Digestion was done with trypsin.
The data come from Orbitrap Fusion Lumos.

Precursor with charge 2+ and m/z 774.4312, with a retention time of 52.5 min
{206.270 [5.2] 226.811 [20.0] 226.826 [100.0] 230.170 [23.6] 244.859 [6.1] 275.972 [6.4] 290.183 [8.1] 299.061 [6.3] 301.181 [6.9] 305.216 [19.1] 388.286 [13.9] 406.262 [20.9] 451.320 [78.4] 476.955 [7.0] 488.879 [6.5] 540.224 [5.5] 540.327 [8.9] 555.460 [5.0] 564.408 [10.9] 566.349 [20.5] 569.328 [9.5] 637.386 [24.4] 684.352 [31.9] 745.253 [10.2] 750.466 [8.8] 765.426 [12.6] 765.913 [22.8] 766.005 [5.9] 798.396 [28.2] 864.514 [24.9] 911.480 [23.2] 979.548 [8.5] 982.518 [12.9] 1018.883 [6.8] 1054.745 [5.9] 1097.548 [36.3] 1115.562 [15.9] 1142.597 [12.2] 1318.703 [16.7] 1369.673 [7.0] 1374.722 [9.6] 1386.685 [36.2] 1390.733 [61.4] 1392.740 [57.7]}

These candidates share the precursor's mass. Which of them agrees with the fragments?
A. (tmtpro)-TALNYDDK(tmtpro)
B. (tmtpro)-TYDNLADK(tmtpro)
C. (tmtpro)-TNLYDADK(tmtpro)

B
A count of matched b and y ions gives 6 for A, 14 for B and 8 for C.

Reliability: secure
Fragment matches: 305.216 is cleaved tag | 406.262 is b1 | 451.320 is y1 | 566.349 is y2 | 569.328 is b2 | 637.386 is y3 | 684.352 is b3 | 750.466 is y4 | 765.426 is precursor-H2O^2 | 765.913 is precursor-NH3^2 | 798.396 is b4 | 864.514 is y5 | 911.480 is b5 | 979.548 is y6 | 982.518 is b6 | 1097.548 is b7 | 1142.597 is y7